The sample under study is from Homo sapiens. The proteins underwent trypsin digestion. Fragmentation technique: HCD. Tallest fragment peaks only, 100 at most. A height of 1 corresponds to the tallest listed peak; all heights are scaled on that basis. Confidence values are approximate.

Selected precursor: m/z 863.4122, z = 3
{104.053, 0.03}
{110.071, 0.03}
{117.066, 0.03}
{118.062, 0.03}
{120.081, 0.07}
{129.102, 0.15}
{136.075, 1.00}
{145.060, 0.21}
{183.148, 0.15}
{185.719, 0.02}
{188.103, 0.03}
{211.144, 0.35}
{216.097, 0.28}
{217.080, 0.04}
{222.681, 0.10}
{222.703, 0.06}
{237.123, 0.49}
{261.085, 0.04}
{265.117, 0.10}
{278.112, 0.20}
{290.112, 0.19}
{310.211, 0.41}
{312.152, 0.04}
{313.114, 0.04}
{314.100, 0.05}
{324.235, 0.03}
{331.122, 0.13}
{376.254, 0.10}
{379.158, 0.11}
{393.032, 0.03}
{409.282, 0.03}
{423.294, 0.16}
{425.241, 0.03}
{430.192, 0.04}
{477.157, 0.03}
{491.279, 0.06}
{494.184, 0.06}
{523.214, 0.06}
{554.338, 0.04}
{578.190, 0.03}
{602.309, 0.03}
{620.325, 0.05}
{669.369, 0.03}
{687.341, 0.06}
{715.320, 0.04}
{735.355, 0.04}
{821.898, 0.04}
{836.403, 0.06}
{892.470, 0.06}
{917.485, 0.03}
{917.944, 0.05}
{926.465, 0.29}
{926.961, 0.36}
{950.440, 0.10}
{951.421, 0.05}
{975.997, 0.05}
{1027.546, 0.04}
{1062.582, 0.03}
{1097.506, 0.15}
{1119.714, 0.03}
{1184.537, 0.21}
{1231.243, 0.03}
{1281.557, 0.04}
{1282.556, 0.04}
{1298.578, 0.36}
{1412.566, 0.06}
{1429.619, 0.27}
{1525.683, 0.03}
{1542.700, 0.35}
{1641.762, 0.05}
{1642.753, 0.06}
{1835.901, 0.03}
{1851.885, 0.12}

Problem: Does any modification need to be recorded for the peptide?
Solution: The answer is yes: carbamylation on the N-terminus.

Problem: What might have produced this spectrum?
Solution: [Carbamyl]-TYNTDVPLVLMNSFNTDEDTKK [almost certain, 99%]

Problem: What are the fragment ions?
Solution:
104.053 → immonium M
117.066 → a1
120.081 → immonium F
129.102 → y1-H2O
136.075 → immonium Y
145.060 → b1
183.148 → int PL-CO
188.103 → int NT-CO
211.144 → int PL
216.097 → int NT
217.080 → int TD
278.112 → int YN
290.112 → b2-H2O
310.211 → int VPL
312.152 → int DVP
313.114 → int NTD-H2O
331.122 → int NTD
376.254 → y3
379.158 → int YNT
409.282 → int VPLV
423.294 → int PLVL
425.241 → int DVPL
430.192 → int NTDV
491.279 → y4
494.184 → int YNTD
523.214 → b4
554.338 → int PLVLM
602.309 → y5-H2O
620.325 → y5
715.320 → y12(2+)
735.355 → y6
836.403 → y7
917.944 → y16-NH3(2+)
926.465 → y16(2+)
926.961 → y16(2+) iso1
950.440 → y8
975.997 → y17(2+)
1097.506 → y9
1184.537 → y10
1281.557 → y11-NH3
1282.556 → y11-NH3 iso1
1298.578 → y11
1429.619 → y12
1525.683 → y13-NH3
1542.700 → y13
1641.762 → y14
1642.753 → y14 iso1
1851.885 → y16

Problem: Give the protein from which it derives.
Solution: UTP--glucose-1-phosphate uridylyltransferase (UGP2, Q16851), residues 152 to 173.